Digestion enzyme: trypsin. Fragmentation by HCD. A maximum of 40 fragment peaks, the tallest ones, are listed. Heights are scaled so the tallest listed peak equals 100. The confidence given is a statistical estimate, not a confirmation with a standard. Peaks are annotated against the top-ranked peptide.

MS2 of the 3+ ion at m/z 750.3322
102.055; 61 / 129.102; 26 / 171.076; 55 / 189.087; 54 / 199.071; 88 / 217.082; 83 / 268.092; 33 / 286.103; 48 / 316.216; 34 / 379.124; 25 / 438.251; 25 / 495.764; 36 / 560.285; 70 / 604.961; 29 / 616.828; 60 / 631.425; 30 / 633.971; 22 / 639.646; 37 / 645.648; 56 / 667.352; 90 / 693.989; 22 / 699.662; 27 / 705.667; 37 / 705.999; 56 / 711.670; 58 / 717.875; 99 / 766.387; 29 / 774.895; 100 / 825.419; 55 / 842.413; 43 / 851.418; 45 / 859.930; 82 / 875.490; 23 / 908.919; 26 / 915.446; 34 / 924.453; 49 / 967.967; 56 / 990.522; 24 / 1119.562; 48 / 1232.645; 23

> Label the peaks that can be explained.
y5 at 631.425; y5(2+) at 316.216; y7 at 875.490; y7(2+) at 438.251; y8 at 990.522; y8(2+) at 495.764; y9 at 1119.562; y9(2+) at 560.285; y10 at 1232.645; y10(2+) at 616.828; y11(2+) at 667.352; y12(2+) at 717.875; y13(2+) at 774.895; y14(2+) at 825.419; y15(2+) at 908.919; b2 at 217.082; y1-18 at 129.102; y13-17(2+) at 766.387; y15-98(2+) at 859.930; y16-98(2+) at 924.453; y17-98(2+) at 967.967; b2-18 at 199.071; b3-18 at 286.103; a1 at 102.055; a2 at 189.087

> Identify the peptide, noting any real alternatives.
ESSES(ph)TNTTIEDEDTKVRK
Posterior probability: 0.98

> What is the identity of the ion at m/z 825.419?
The peak at m/z 825.419 belongs to y14(2+), i.e. the last 14 residues (TNTTIEDEDTKVRK), charge 2+.

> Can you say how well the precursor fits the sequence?
From the calculated m/z, 750.3321, an error of +0.2 ppm follows.

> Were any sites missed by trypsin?
Missed cleavages: 2; C-terminal to K16 and R18.